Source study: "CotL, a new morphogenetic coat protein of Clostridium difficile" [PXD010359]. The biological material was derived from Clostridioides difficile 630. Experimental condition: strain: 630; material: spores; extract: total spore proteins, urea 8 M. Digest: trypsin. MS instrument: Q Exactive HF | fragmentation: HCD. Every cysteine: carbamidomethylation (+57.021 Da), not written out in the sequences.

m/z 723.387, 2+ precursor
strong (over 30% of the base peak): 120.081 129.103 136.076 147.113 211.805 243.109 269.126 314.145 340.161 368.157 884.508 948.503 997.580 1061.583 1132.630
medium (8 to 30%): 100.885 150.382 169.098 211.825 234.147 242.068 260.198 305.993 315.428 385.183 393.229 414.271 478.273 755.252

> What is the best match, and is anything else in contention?
AGNAALEEVLM(ox)ALK
P(correct): 99%
Next best: nothing close

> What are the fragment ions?
ion	m/z
y1-H2O	129.103
y1	147.113
b3	243.109
y2	260.198
b4	314.145
b5-NH3	368.157
b5	385.183
y4-CH4SO	414.271
y4	478.273
y8-CH4SO	884.508
y8	948.503
y9	1061.583
y10	1132.630

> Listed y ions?
y1, y2, y4, y8, y9 and y10.